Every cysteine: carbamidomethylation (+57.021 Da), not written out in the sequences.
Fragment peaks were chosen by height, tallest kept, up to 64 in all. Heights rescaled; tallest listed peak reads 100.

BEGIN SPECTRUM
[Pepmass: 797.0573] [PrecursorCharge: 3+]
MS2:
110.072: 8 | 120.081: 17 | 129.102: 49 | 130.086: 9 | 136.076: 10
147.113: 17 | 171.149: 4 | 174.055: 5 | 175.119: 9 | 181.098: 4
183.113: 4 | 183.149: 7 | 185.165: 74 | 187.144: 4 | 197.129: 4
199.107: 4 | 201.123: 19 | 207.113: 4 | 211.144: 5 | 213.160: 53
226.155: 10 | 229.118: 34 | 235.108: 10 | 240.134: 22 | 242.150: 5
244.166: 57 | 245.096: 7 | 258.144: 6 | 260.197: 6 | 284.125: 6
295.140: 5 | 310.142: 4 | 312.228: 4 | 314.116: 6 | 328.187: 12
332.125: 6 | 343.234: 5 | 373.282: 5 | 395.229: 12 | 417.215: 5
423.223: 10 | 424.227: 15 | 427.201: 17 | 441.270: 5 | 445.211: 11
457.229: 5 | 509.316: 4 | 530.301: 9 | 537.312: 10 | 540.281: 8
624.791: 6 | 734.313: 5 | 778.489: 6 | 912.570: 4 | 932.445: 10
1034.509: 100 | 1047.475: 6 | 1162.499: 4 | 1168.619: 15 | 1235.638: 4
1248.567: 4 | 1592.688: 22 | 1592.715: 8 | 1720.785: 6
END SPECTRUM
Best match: LVVEVEKPADFDDGGW[+31.9898]QEVPK - very likely, 85% / anything else - long shot, 15%
Precursor mass error: +0.6 ppm; Cleavages seen: 11 of 20; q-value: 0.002; Neutral mass: 2388.150 Da; Residues whose order the peaks leave open: L1-V2, V5-E6, P8-F11, G14-E18
Assignments:
ion	m/z
F immonium	120.081
y1-H2O	129.102
y1-NH3	130.086
y1	147.113
a2	185.165
b2	213.160
y2-H2O	226.155
y2	244.166
internal-PAD	284.125
b3	312.228
internal-VVE	328.187
y3	343.234
b4	441.270
internal-VEVE	457.229
y8	932.445
y9	1047.475
y10	1162.499
y14	1592.688
y15	1720.785

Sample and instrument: Species listed for the study: Spodoptera frugiperda and Trichoplusia ni. Recorded for this sample: strain: Sf21; material: cells; extract: tryptic peptides, high pH reversed-phase prefractionated; method: MaxQuant Andromeda peak list, HCD FTMS. Proteins were digested with trypsin. Note that fragments of known charge are reported as if singly charged.